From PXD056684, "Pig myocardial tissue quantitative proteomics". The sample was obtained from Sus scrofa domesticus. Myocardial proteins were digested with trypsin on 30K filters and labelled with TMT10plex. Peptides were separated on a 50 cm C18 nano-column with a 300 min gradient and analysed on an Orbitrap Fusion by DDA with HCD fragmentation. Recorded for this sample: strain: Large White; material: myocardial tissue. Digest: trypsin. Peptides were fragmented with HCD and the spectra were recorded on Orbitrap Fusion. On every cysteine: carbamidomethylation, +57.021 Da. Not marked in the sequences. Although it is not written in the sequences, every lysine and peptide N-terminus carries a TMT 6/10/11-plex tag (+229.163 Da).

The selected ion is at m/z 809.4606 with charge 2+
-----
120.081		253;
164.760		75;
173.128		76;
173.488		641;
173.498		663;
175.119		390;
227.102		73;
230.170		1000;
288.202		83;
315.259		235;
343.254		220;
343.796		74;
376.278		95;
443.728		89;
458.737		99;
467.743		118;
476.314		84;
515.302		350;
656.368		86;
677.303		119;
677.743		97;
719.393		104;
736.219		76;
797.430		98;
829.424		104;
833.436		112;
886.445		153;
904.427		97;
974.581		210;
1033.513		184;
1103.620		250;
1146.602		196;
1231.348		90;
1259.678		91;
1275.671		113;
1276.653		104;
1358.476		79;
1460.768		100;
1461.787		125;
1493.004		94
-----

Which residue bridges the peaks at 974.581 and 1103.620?
A residue mass of 129.043, that of glutamate (E), matches the observed gap of 129.039.

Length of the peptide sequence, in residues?
The peptide has 13 residues.

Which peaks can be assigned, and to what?
m/z 120.081: F immonium
m/z 175.119: y(1)+
m/z 230.170: tag ion
m/z 288.202: y(2)+
m/z 315.259: a(1)+
m/z 343.254: b(1)+
m/z 515.302: b(3)+
m/z 829.424: b(6)+
m/z 886.445: b(7)+
m/z 974.581: y(9)+
m/z 1033.513: b(8)+
m/z 1103.620: y(10)+
m/z 1146.602: b(9)+
m/z 1259.678: b(10)+
m/z 1275.671: y(12)+

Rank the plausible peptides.
IGDEGQGFLIALR (confidence 99%)